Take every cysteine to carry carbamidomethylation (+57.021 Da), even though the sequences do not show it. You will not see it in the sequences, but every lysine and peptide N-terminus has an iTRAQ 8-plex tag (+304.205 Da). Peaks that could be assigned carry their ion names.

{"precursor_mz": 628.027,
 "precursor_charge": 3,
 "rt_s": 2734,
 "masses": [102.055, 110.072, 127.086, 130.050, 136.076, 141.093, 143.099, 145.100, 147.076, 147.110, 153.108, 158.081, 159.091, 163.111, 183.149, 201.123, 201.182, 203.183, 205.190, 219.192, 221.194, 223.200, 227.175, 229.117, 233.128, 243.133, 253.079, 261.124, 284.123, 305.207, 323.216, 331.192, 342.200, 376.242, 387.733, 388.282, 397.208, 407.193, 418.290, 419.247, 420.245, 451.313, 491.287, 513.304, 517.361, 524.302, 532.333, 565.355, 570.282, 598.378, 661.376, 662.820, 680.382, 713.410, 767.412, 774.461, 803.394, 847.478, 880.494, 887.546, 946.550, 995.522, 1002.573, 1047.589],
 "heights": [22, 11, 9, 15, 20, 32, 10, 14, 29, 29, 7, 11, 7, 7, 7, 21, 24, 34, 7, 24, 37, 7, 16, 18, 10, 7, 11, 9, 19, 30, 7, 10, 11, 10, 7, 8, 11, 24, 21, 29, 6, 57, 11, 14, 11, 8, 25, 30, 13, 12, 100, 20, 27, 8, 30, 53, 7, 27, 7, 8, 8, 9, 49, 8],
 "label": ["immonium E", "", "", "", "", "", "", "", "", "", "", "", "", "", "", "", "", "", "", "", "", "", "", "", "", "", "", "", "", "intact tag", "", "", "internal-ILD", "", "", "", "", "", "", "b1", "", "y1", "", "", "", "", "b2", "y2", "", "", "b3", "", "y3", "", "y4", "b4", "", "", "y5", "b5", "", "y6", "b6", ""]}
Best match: NLEILDLSDNK, probability 99%
Matched intensity: 41%; Cleavages seen: 10 of 10; Observed mass: 1881.059 Da; Order not shown by the fragments: none

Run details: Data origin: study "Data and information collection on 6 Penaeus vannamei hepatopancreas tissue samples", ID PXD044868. This sample is of Penaeus vannamei origin. Recorded for this sample: material: hepatopancreas; treatment: white spot syndrome virus infection; time: 12 h post infection. The digest was prepared with trypsin. Instrument of acquisition: Q Exactive HF.